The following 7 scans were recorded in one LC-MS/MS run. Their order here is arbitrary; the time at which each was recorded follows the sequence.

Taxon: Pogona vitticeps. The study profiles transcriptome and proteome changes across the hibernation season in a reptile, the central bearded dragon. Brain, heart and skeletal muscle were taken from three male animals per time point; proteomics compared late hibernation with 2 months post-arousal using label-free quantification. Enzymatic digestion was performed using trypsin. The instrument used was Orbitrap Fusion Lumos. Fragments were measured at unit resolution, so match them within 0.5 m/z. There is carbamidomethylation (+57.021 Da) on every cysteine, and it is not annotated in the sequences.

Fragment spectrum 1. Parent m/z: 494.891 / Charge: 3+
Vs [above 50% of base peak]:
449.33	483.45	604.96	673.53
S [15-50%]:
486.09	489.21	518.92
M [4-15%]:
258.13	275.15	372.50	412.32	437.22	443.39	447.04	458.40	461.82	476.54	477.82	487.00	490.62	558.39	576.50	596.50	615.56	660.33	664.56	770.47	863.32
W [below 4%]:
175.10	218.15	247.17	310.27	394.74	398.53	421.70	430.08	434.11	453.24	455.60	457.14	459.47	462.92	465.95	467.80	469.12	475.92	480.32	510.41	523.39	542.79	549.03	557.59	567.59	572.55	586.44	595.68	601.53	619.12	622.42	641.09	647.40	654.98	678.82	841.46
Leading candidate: HHGDYGRHSSSSR
Est. probability: 0.99
Annotation: 247.17 = a2, 258.13 = b2-NH3, 275.15 = b2, 443.39 = y12-H2O+++, 447.04 = b4, 449.33 = y12+++, 489.21 = precursor-H2O+++, 518.92 = y9++, 523.39 = y5, 604.96 = y11++, 660.33 = y6, 664.56 = y12-H2O++, 673.53 = y12++
Recorded at 25.9 min

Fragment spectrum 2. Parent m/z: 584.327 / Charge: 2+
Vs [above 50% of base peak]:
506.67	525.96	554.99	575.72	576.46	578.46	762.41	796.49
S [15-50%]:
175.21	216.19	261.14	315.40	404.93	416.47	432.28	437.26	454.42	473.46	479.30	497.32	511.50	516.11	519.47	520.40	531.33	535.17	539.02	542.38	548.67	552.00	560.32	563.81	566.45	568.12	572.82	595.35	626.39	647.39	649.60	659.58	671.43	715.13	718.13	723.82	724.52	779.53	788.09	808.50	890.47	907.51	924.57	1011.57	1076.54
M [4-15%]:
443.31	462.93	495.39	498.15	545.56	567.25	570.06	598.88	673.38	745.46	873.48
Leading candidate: GVSKAVEHVNK
Est. probability: 0.99
Annotation: 216.19 = a3, 261.14 = y2, 443.31 = b5, 462.93 = y8++, 479.30 = y4-H2O, 497.32 = y4, 511.50 = b10++, 542.38 = b6, 575.72 = precursor-H2O++, 626.39 = y5, 671.43 = b7, 796.49 = y7, 808.50 = b8, 890.47 = b9-NH3, 907.51 = b9, 924.57 = y8, 1011.57 = y9
Recorded at 29.2 min

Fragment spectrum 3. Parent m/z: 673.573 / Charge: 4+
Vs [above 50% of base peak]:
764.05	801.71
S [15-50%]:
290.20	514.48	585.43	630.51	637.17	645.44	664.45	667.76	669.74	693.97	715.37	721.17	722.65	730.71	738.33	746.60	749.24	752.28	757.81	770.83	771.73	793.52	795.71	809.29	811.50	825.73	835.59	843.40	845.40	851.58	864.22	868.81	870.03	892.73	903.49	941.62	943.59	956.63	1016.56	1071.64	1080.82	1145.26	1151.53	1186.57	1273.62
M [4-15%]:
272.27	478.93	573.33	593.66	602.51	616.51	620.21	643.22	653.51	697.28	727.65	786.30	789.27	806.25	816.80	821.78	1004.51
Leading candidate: TGMIESNRDFPGLSDDYYGAKNLK
Est. probability: 0.99
Annotation: 290.20 = b3, 478.93 = y8++, 514.48 = y14+++, 573.33 = y5, 630.51 = y6, 653.51 = b12++, 693.97 = y12++, 715.37 = b7-H2O, 721.17 = y19+++, 722.65 = y13++, 764.05 = y20+++, 770.83 = y14++, 793.52 = y7, 801.71 = y21+++, 835.59 = y15-H2O++, 845.40 = y22+++, 864.22 = y23+++, 868.81 = b16++, 956.63 = y8, 1004.51 = b9, 1071.64 = y9, 1080.82 = y19++, 1145.26 = y20++, 1151.53 = b10, 1186.57 = y10, 1273.62 = y11
Recorded at 53.1 min

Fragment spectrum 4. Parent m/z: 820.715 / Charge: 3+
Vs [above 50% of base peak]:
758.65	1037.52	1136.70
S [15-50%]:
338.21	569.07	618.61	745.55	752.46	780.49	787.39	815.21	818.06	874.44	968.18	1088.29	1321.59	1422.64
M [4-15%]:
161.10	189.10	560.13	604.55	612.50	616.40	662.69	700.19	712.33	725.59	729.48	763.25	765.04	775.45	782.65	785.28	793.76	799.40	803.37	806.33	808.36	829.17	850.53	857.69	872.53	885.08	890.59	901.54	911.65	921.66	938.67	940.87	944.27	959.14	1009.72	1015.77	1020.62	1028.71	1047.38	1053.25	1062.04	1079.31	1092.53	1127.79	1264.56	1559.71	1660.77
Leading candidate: TSPTGEKVTHTGQVYEEYDYR
Est. probability: 0.99
Annotation: 161.10 = a2, 189.10 = b2, 338.21 = y2, 569.07 = y8++, 616.40 = y4, 662.69 = b13++, 745.55 = y5, 780.49 = y12++, 787.39 = y20+++, 793.76 = b15++, 874.44 = y6, 901.54 = b9, 1020.62 = b10-H2O, 1028.71 = y17-H2O++, 1037.52 = y7, 1053.25 = b19-H2O++, 1062.04 = b19++, 1079.31 = y18-H2O++, 1088.29 = y18++, 1127.79 = y19-H2O++, 1136.70 = y19++ or y8, 1264.56 = y9, 1321.59 = y10, 1422.64 = y11, 1559.71 = y12, 1660.77 = y13
Recorded at 42.1 min

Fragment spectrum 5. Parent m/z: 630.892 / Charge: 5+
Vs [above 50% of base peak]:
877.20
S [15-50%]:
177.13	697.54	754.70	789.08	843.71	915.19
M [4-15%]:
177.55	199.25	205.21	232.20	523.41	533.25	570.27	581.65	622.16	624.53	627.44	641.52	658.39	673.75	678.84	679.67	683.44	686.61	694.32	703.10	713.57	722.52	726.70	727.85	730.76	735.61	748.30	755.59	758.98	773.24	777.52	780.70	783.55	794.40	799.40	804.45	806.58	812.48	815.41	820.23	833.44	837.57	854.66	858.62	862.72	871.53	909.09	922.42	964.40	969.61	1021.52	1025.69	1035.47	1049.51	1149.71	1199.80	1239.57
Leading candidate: GFGFITYCRPEDAKDAMRAMNGESVDGR
Est. probability: 0.99
Annotation: 177.13 = a2, 205.21 = b2, 232.20 = y2, 533.25 = y5, 697.54 = y13++, 722.52 = b12++, 754.70 = y14++, 789.08 = y21+++, 815.41 = y8-H2O, 833.44 = y8, 843.71 = y22+++, 854.66 = y16++, 877.20 = y23+++, 915.19 = b16++, 964.40 = y9, 1035.47 = y10, 1199.80 = b10
Recorded at 55.6 min

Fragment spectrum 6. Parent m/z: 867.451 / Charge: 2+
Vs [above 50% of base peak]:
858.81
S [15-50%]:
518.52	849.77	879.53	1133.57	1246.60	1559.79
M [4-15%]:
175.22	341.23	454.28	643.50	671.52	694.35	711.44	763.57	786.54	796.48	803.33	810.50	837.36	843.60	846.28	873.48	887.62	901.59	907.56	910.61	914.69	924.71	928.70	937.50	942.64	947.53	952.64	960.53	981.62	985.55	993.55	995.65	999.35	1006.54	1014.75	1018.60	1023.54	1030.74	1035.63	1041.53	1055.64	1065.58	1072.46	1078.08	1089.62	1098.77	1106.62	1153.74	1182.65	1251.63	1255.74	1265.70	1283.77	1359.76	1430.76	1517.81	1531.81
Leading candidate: QASALIDRPAPYFER
Est. probability: 0.99
Annotation: 175.22 = y1, 341.23 = b4-NH3, 454.28 = b5-NH3, 518.52 = y8++, 671.52 = a7, 694.35 = y5-NH3, 711.44 = y5, 858.81 = precursor-H2O++, 879.53 = y7, 924.71 = a9, 952.64 = b9, 995.65 = a10, 1006.54 = b10-NH3, 1018.60 = y8-NH3, 1023.54 = b10, 1035.63 = y8, 1133.57 = y9-NH3, 1255.74 = a12, 1265.70 = b12-H2O, 1283.77 = b12, 1359.76 = y11-NH3, 1430.76 = b13, 1517.81 = y13-NH3, 1531.81 = a14, 1559.79 = b14
Recorded at 50.6 min

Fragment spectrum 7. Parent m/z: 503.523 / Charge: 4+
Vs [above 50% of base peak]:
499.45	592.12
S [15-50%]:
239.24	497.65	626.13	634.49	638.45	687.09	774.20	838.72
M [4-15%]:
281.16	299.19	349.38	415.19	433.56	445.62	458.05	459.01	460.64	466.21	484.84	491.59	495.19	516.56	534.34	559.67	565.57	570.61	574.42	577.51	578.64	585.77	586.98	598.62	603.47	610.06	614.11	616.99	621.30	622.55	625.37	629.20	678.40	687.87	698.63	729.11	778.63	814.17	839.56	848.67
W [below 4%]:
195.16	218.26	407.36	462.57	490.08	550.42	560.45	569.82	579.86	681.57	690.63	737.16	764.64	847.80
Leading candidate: HTPESSPGPKPRPASPAVAK
Est. probability: 0.99
Annotation: 218.26 = y2, 239.24 = b2, 497.65 = y10++, 499.45 = precursor-H2O++++, 559.67 = y17+++ or b17-H2O+++, 592.12 = y18+++, 610.06 = y12++, 621.30 = b6-H2O, 625.37 = y7-H2O or y19+++, 638.45 = y13++, 687.09 = y14++, 774.20 = y16++, 838.72 = y17++
Recorded at 30.7 min